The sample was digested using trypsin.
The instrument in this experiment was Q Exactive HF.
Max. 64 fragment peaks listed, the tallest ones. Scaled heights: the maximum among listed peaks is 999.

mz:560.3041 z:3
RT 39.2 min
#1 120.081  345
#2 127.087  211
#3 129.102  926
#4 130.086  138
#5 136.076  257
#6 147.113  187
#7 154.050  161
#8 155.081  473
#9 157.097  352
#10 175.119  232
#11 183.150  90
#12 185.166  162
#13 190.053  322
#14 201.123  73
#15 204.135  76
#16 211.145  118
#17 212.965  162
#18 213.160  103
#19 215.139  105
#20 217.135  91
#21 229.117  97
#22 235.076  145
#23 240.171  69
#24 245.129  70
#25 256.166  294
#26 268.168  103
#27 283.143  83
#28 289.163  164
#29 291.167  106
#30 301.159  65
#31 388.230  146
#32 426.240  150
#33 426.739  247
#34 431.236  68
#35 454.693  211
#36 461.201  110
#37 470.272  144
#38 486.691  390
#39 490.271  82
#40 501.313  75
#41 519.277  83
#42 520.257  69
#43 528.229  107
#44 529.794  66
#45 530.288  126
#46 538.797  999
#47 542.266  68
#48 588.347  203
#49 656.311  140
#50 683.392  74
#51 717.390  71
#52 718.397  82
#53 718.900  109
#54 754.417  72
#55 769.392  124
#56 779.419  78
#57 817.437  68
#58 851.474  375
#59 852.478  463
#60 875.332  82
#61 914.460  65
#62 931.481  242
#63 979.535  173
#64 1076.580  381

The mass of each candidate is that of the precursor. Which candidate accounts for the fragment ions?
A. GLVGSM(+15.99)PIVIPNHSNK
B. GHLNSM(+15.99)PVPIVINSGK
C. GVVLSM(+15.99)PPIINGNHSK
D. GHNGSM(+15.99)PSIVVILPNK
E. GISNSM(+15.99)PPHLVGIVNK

Result: C, GVVLSM(+15.99)PPIINGNHSK. Matched b and y ions stand at 1 for A, 3 for B, 10 for C, 1 for D and 1 for E.

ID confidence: near certain
Explained peaks: 538.797 = y10²⁺, 129.102 = a2, 1076.580 = y10, 157.097 = b2, 256.166 = b3, 147.113 = y1, 979.535 = y9, 656.311 = y6, 130.086 = y1-NH3, 530.288 = y10-NH3²⁺, 769.392 = y7, 490.271 = y9²⁺, 779.419 = b8-H2O, 542.266 = y5, 529.794 = y10-H2O²⁺
Further peaks fit a co-eluting peptide: GPLPANVPTPR, 2+, precursor 559.82. Ions: 155.081 = b2, 175.119 = y1, 268.168 = b3, 470.272 = y4, 754.417 = y7, 851.474 = y8